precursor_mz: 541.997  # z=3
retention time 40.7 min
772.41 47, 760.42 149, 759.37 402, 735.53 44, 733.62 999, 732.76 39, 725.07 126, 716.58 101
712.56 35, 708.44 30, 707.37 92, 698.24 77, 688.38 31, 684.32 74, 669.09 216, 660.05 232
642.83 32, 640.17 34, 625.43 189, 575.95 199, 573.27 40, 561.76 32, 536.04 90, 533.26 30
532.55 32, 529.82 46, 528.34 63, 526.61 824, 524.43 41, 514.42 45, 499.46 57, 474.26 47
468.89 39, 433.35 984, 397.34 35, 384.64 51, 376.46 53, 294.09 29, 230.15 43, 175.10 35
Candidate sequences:
#1 [TMT6plex]-K[TMT6plex]YDWVVSLR: 0.99
Chemical formula: C71[13C]8H124N16[15N]2O18 | Calculated mass: 1622.9550 Da | Share of listed intensity explained: 61% | Bonds covered: 6 of 8 | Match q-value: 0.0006 | From protein: GMP synthase [glutamine-hydrolyzing] (guaA, P64295) | Taxon: Escherichia coli | Neutral mass: 1622.969 Da | Order taken from the database: K1-D3
Assigned peaks: y1 (175.10) | b3++ (433.35) | y4 (474.26) | b4++ (526.61) | parent-H2O+++ (536.04) | y5 (573.27) | b5++ (575.95) | b6++ (625.43) | b7-H2O++ (660.05) | b7++ (669.09) | b8-H2O++ (716.58) | y6 (759.37) | y6 iso1 (760.42)

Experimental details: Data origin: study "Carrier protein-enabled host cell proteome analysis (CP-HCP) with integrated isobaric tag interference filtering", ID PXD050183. This sample is of Escherichia coli origin. The sample: strain: DH5-alpha; material: cell lysate digest; medium: LB broth. The enzyme used for digestion was trypsin. Mass spectrometer: Orbitrap Fusion. Fragmentation method: CID. The fragment scans are low resolution (about ±0.5 m/z).